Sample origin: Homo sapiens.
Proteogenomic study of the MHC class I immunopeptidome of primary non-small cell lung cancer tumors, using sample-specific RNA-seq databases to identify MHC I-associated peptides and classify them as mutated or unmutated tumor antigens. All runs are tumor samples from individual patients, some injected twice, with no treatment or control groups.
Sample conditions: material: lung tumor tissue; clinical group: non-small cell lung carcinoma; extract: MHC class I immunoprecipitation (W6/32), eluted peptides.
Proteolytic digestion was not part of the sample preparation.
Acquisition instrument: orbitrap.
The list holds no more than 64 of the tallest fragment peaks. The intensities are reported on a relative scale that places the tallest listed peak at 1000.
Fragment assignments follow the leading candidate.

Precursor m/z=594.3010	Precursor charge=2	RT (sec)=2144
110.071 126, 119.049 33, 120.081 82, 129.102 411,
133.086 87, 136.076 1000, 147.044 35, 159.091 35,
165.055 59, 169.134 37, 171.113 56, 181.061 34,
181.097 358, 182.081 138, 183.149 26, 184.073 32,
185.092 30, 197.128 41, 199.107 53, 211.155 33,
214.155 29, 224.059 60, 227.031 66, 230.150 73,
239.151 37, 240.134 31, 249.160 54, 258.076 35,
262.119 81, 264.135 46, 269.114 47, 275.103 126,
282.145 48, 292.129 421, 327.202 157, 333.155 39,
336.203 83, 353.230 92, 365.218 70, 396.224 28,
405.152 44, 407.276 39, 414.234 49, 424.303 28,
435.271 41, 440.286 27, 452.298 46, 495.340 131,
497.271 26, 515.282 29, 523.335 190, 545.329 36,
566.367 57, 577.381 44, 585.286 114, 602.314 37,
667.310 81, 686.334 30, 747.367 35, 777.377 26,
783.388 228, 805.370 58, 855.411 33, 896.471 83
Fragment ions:
182.081	y1
269.114	y2
585.286	y5
686.334	y6
783.388	y7
896.471	y8
292.129	b2
275.103	b2-NH3
264.135	a2
327.202	internal-PTK
414.234	internal-PTKS
440.286	internal-LPTK
515.282	internal-PTKST
602.314	internal-PTKSTS
136.076	imm(Y)
Candidate: YQLPTKSTSY, 0.99
PTMs: none
Explained intensity: 43%
Bond coverage: 6 of 9
From protein: MAX gene-associated protein (MGA, Q8IWI9)
Position in protein: 855-864
Taxon: Homo sapiens
Measured neutral mass: 1186.587 Da
Residues the ladder does not order: Y1-Q2, K6-T8